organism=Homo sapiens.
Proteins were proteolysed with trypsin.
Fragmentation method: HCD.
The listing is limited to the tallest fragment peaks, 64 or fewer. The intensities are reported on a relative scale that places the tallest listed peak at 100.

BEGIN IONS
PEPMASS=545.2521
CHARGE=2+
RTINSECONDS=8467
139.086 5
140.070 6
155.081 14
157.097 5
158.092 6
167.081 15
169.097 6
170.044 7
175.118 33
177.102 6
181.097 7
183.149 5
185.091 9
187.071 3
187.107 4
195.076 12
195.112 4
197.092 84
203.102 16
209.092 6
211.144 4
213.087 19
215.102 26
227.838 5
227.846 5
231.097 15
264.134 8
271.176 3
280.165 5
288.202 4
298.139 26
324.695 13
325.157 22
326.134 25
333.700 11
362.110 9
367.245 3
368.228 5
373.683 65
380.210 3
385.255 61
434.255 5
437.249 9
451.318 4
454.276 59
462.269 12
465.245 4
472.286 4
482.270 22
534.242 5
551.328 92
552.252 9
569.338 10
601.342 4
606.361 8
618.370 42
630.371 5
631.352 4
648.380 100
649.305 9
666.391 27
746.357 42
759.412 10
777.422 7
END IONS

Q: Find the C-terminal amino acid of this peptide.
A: That is arginine (R).

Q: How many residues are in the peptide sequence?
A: Residues: 9.

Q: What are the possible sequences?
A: (+42.01)-ATEPPS(+79.97)PLR
How sure: 0.99

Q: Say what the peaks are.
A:
* 175.118 = y1
* 288.202 = y2
* 385.255 = y3
* 552.252 = y4
* 649.305 = y5
* 325.157 = y5^2
* 746.357 = y6
* 373.683 = y6^2
* 215.102 = b2
* 158.092 = y1-17
* 271.176 = y2-17
* 367.245 = y3-18
* 368.228 = y3-17
* 454.276 = y4-98
* 534.242 = y4-18
* 551.328 = y5-98
* 648.380 = y6-98
* 324.695 = y6-98^2
* 777.422 = y7-98
* 197.092 = b2-18
* 326.134 = b3-18
* 187.107 = a2
* 183.149 = internal PL-28
* 195.112 = internal PP
* 203.102 = internal TE-28
* 211.144 = internal PL
* 213.087 = internal TE-18
* 231.097 = internal TE
* 362.110 = internal PPS(+79.97)

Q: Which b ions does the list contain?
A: b2.

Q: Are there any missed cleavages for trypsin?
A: Missed cleavages: none.

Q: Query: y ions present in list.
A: y1, y2, y3, y4, y5 and y6.

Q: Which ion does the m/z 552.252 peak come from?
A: Peak at m/z 552.252, assigned y4: the last 4 residues (SPLR), charge 1+.